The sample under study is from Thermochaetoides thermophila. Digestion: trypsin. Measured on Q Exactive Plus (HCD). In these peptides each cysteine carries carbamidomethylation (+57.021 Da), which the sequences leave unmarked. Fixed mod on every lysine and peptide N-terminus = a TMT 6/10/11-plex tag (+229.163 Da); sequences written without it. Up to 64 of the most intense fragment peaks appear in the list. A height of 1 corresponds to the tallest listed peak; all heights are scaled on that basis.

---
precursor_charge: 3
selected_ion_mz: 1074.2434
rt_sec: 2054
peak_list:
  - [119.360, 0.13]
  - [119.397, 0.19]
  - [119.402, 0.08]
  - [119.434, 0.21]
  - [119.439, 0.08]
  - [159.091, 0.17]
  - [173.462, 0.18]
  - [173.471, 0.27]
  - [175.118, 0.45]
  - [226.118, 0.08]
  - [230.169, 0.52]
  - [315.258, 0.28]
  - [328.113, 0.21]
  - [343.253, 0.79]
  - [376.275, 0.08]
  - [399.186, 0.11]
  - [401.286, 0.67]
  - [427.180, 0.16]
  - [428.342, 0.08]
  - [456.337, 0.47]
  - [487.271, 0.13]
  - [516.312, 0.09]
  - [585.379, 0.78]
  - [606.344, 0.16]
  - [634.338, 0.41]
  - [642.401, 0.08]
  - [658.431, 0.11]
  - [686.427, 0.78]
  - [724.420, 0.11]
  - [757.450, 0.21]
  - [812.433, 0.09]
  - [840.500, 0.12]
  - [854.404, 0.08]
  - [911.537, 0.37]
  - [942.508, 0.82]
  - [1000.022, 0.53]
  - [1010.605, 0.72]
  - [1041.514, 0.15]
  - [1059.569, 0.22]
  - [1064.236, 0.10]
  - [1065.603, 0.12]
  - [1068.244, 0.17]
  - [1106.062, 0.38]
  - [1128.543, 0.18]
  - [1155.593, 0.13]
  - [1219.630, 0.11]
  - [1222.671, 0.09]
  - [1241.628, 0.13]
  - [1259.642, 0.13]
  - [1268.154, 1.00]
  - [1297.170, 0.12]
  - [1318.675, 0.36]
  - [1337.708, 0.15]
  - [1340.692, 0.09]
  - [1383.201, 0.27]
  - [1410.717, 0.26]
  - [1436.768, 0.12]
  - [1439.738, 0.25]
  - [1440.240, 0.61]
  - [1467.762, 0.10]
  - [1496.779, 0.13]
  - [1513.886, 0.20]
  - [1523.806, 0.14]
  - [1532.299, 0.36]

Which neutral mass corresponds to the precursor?
Applying (m/z − 1.00728) × 3 yields 3219.708 Da.

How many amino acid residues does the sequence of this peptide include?
A total of 26 residues.

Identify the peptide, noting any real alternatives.
- LIETPGAVPDDVWLQVLSPCREDLIR [almost certain]

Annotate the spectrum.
[(159.091, "immonium W"), (175.118, "y1"), (226.118, "internal PGA"), (230.169, "whole tag"), (315.258, "a1"), (328.113, "internal PDD"), (343.253, "b1"), (401.286, "y3"), (427.180, "internal VPDD"), (428.342, "a2"), (456.337, "b2"), (516.312, "y4"), (585.379, "b3"), (658.431, "a4"), (686.427, "b4"), (840.500, "b6"), (911.537, "b7"), (942.508, "y15^2"), (1000.022, "y16^2"), (1010.605, "b8"), (1041.514, "y8-17"), (1068.244, "p-18^3"), (1106.062, "y18^2"), (1128.543, "y9-17"), (1155.593, "y19^2"), (1219.630, "y21^2"), (1241.628, "y10-17"), (1259.642, "y22-17^2"), (1268.154, "y22^2"), (1318.675, "y23^2"), (1337.708, "b11"), (1340.692, "y11-17"), (1383.201, "y24^2"), (1410.717, "b23^2"), (1436.768, "b12"), (1439.738, "y25^2"), (1440.240, "y25^2+i"), (1467.762, "y12-18"), (1523.806, "b25^2")]
Apparently also in the isolation window: EAGFPPGVVNIISGFGK [z=2] - y1 376.275, b3 487.271, b4 634.338, y5 724.420, y13 1513.886